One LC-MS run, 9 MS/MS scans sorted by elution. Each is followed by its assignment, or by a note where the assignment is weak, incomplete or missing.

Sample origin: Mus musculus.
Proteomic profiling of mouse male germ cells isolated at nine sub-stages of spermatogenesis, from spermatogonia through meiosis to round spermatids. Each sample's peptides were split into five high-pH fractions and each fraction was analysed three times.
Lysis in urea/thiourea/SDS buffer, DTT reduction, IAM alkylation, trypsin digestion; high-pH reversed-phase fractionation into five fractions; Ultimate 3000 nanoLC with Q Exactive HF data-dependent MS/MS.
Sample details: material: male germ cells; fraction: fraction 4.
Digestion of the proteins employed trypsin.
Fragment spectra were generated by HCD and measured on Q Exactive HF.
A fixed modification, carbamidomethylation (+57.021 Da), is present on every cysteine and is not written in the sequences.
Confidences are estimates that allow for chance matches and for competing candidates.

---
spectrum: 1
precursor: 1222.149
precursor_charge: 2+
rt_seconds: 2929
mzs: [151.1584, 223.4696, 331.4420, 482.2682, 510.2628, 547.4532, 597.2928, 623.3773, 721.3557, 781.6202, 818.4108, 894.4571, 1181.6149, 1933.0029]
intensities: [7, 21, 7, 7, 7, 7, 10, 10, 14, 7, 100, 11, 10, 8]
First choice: SVVSHSLTTLGVEVSKPPPQHDK via the M+1 peak 0.60; else anything else 0.40
Peak identities:
721.36: y6
818.41: y7
1933.00: y18
510.26: b5
597.29: b6
894.46: b9-18
482.27: a5

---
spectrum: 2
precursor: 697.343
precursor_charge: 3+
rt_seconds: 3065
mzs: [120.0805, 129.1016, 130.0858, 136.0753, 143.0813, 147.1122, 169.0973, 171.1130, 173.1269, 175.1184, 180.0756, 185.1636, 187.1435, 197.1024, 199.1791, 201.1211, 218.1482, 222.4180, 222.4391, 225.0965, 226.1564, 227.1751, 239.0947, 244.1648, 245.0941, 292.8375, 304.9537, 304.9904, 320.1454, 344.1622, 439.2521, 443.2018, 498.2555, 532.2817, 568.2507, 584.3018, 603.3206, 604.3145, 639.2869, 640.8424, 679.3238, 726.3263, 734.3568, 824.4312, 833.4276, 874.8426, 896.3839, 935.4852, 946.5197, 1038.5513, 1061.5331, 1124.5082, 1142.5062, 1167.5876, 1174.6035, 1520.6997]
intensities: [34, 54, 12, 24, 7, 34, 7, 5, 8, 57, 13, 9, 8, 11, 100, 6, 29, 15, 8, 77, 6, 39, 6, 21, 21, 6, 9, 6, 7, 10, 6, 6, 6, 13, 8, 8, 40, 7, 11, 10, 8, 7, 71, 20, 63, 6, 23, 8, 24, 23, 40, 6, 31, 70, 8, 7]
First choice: HSPM(ox)VASSTLDIVMANKDR via the M+2 peak 0.95
Peak identities:
175.12: y1
532.28: y4
603.32: y5
734.36: y6
833.43: y7
946.52: y8
1061.53: y9
1174.60: y10
225.10: b2
568.25: b5
639.29: b6
320.15: b6^2+
726.33: b7
1142.51: b11
896.38: b9-18
1124.51: b11-18
197.10: a2
171.11: internal VA
245.09: internal PM(ox)
344.16: internal PM(ox)V

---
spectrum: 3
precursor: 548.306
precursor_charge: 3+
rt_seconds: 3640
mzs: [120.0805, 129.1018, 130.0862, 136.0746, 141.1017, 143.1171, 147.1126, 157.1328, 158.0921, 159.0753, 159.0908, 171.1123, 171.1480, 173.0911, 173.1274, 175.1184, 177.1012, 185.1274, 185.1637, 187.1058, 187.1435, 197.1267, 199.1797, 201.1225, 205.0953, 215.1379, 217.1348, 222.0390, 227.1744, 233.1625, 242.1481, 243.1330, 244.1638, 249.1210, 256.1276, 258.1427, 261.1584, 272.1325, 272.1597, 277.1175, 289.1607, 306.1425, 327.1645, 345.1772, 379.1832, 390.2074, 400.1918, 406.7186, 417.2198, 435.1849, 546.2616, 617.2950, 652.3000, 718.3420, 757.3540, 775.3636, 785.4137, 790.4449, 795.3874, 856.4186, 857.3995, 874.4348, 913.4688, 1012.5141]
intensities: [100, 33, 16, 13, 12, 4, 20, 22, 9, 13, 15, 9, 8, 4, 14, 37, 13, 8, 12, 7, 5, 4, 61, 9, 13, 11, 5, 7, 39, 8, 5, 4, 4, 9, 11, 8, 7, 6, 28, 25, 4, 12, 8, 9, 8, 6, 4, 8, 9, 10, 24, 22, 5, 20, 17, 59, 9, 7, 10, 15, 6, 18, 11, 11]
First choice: LLVSSIGVVGTAEQNR 0.99
Peak identities:
175.12: y1
289.16: y2
417.22: y3
546.26: y4
617.30: y5
718.34: y6
775.36: y7
874.43: y8
227.17: b2
158.09: y1-17
272.13: y2-17
400.19: y3-17
757.35: y7-18
379.18: y7-18^2+
856.42: y8-18
857.40: y8-17
1012.51: y10-18
199.18: a2
258.14: internal SIG
345.18: internal SSIG

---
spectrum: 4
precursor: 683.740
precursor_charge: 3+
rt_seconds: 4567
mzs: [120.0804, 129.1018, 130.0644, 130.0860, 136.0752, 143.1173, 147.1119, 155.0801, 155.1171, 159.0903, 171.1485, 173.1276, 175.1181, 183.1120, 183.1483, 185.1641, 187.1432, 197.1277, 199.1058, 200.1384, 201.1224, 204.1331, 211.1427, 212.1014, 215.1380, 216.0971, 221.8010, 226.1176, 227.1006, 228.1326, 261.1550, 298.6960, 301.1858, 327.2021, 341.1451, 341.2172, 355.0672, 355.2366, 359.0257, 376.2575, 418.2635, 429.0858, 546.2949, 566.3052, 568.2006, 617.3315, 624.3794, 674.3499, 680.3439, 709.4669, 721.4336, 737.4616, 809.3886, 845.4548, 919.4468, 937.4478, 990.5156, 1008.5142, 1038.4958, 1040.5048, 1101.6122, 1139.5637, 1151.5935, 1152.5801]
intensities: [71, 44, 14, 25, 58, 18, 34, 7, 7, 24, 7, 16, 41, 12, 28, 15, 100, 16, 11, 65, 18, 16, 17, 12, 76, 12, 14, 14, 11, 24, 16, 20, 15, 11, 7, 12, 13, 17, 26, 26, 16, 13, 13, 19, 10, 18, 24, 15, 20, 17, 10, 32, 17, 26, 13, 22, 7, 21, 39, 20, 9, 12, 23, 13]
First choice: RKPEIIPLNEDVLLTLGK via the M+1 peak 0.80; else anything else 0.20
Peak identities:
147.11: y1
204.13: y2
418.26: y4
1101.61: y10
624.38: b5
737.46: b6
129.10: y1-18
130.09: y1-17
201.12: y4-17^2+
709.47: a6

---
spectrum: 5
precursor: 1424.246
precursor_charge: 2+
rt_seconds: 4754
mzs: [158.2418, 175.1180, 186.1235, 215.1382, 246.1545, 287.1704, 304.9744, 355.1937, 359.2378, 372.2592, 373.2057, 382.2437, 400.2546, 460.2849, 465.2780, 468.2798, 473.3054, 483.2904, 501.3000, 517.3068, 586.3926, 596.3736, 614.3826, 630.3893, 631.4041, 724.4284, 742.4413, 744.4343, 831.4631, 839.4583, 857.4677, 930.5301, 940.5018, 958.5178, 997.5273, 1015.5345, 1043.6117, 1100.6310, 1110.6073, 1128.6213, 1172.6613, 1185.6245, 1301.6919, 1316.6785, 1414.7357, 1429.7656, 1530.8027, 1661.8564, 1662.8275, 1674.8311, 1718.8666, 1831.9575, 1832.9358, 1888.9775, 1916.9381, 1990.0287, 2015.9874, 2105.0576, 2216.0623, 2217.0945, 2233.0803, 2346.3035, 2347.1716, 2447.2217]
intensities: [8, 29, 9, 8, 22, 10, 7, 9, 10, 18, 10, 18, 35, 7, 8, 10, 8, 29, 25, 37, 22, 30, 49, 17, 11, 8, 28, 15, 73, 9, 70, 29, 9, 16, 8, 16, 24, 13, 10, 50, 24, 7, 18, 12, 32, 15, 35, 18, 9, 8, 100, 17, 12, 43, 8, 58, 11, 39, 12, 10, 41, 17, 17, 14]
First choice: KGTITIQDTGIGMTQEELVSNLGTIAR via the M+1 peak 0.99
Peak identities:
175.12: y1
246.15: y2
359.24: y3
460.28: y4
517.31: y5
630.39: y6
744.43: y7
831.46: y8
930.53: y9
1043.61: y10
1172.66: y11
1301.69: y12
1429.77: y13
1530.80: y14
1661.86: y15
1718.87: y16
1831.96: y17
1888.98: y18
1990.03: y19
2105.06: y20
2233.08: y21
2447.22: y23
186.12: b2
287.17: b3
400.25: b4
501.30: b5
614.38: b6
742.44: b7
857.47: b8
958.52: b9
1015.53: b10
1128.62: b11
1185.62: b12
1316.68: b13
1674.83: b16
1916.94: b18
2217.09: b21
2216.06: y21-17
382.24: b4-18
483.29: b5-18
596.37: b6-18
724.43: b7-18
839.46: b8-18
940.50: b9-18
997.53: b10-18
1110.61: b11-18
372.26: a4
473.31: a5
586.39: a6
1100.63: a11
1414.74: p-18^2+
215.14: internal TI
373.21: internal GTIT

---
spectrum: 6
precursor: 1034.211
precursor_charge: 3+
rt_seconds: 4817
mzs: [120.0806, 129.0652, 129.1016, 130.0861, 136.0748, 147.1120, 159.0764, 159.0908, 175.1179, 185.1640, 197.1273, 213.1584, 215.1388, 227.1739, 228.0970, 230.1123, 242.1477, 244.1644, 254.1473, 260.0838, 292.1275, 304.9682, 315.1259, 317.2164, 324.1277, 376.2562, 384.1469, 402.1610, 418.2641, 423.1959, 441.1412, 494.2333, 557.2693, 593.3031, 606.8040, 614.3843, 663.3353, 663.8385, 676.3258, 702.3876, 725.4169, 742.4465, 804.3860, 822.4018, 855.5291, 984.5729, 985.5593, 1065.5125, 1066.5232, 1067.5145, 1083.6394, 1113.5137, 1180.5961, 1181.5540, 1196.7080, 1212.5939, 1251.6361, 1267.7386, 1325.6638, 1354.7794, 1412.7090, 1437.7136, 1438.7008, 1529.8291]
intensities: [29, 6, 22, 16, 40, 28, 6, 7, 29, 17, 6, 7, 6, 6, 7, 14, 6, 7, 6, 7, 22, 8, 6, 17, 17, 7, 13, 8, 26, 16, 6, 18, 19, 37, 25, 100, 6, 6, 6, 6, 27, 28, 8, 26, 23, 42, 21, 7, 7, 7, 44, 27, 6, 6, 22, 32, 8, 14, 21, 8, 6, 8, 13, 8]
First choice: DAHVAVTQYQVLSSASSSALVELQPVTGIK via the M+2 peak 0.99
Peak identities:
147.11: y1
317.22: y3
418.26: y4
614.38: y6
742.45: y7
855.53: y8
984.57: y9
1083.64: y10
1196.71: y11
1267.74: y12
1354.78: y13
324.13: b3
423.20: b4
494.23: b5
593.30: b6
822.40: b8
1113.51: b10
557.27: b10^2+
1212.59: b11
606.80: b11^2+
1325.66: b12
663.34: b12^2+
1412.71: b13
129.10: y1-18
130.09: y1-17
725.42: y7-17
676.33: b7-18
804.39: b8-18
159.08: a2
185.16: internal VL-28
197.13: internal PV
213.16: internal VL
230.11: internal TQ
242.15: internal LQ
292.13: internal QY
136.07: immonium Y
663.84: b12^2+ isotope

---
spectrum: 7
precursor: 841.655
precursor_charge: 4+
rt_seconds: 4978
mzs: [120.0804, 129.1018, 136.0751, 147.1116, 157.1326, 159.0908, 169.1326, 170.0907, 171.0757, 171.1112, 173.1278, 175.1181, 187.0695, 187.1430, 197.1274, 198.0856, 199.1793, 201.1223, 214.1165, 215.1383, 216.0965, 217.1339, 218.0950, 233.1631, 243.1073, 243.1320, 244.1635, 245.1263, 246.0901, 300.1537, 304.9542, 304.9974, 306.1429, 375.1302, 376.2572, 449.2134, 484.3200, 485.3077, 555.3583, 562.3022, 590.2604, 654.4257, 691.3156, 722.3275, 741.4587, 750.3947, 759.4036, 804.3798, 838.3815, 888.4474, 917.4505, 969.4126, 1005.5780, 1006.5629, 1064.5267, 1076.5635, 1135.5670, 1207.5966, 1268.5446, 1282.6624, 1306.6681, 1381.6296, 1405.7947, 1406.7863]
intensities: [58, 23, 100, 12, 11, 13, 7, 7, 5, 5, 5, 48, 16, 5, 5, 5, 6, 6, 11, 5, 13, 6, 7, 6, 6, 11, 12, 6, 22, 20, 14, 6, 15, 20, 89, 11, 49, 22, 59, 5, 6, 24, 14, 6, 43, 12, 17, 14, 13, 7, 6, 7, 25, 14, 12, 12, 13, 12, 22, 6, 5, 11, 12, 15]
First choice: GKNQAFIEMNTEEAANTMVNYYTSVAPVLR via the M+2 peak 0.70; else GKNQAFIEMN(deam)TEEAANTMVNYYTSVAPVLR via the M+1 peak 0.10; else GKNQAFIEMNTEEAAN(deam)TMVNYYTSVAPVLR via the M+1 peak 0.05
A deamidated peptide is hard to tell from a heavier isotope of the unmodified one.
Peak identities for the leading candidate:
175.12: y1
484.32: y4
555.36: y5
654.43: y6
741.46: y7
1005.58: y9
1282.66: y11
1064.53: y19^2+
759.40: b7
888.45: b8
169.13: internal PV-28
171.11: internal VA
197.13: internal PV
198.09: internal NT-18
214.12: internal VN
215.14: internal IE-28
216.10: internal NT
218.10: internal MN-28
243.11: internal NQ
243.13: internal IE
246.09: internal MN
375.13: internal EMN
120.08: immonium F
136.08: immonium Y

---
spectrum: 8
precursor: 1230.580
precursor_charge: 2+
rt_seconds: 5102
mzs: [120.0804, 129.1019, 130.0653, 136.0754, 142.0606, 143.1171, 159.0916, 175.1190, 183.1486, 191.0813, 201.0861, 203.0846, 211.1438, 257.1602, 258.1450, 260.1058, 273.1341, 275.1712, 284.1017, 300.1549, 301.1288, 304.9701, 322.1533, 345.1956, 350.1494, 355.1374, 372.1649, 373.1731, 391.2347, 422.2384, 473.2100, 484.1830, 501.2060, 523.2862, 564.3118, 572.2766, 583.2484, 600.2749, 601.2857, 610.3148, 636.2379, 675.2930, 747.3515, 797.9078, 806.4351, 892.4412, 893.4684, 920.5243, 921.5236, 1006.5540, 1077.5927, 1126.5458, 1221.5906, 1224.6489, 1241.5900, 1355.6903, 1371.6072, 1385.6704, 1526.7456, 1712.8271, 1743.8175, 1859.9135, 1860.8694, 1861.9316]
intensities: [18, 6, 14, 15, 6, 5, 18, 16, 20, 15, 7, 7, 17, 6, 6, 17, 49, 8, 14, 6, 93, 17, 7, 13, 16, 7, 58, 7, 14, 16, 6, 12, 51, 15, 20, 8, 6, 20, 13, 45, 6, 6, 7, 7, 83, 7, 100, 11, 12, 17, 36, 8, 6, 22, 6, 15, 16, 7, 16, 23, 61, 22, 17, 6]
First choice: NWAEVFGEGNMFAISPVSTFQK via the M+1 peak 0.99
Peak identities:
275.17: y2
422.24: y3
523.29: y4
610.31: y5
806.44: y7
893.47: y8
1006.55: y9
1077.59: y10
1224.65: y11
1355.69: y12
1526.75: y14
1712.83: y16
1859.91: y17
301.13: b2
372.16: b3
501.21: b4
600.27: b5
747.35: b6
129.10: y1-18
257.16: y2-18
258.15: y2-17
284.10: b2-17
355.14: b3-17
484.18: b4-17
583.25: b5-17
273.13: a2
473.21: a4
572.28: a5
1221.59: p-17^2+
201.09: internal AE
300.15: internal AEV
350.15: internal MFA
120.08: immonium F
159.09: immonium W

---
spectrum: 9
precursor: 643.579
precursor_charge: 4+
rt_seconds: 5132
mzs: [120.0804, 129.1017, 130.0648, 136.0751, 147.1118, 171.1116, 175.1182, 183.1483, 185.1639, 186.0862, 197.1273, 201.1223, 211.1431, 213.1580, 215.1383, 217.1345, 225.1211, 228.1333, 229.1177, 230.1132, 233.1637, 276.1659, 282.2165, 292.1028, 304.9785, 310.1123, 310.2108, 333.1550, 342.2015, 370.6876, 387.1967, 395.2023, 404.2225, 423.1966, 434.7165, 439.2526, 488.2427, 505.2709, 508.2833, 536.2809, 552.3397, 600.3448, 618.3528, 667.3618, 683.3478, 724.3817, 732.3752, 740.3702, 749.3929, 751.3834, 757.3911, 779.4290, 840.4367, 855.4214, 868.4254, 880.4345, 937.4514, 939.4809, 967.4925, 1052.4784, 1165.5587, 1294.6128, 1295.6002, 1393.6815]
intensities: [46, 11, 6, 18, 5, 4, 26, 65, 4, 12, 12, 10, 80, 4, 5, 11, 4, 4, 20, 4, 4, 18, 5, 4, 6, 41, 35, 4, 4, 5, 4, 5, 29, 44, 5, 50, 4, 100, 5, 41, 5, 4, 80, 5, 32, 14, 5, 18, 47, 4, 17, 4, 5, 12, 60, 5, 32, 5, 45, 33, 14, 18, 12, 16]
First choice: DGHLLFGQVPLVEIDGMMLTQTR via the M+1 peak 0.99
Peak identities:
175.12: y1
276.17: y2
404.22: y3
505.27: y4
618.35: y5
749.39: y6
880.43: y7
937.45: y8
1052.48: y9
1165.56: y10
1294.61: y11
1393.68: y12
310.11: b3
423.20: b4
536.28: b5
683.35: b6
740.37: b7
370.69: b7^2+
868.43: b8
434.72: b8^2+
967.49: b9
387.20: y3-17
488.24: y4-17
600.34: y5-18
292.10: b3-18
395.20: a4
508.28: a5
840.44: a8
183.15: internal PL-28
185.16: internal LV-28
186.09: internal GQ
197.13: internal VP
201.12: internal VE-28
211.14: internal PL
213.16: internal LV
215.14: internal LT
228.13: internal QV
229.12: internal VE
230.11: internal TQ
310.21: internal VPL
333.16: internal FGQ
342.20: internal LVE
439.25: internal PLVE
552.34: internal PLVEI
667.36: internal PLVEID
120.08: immonium F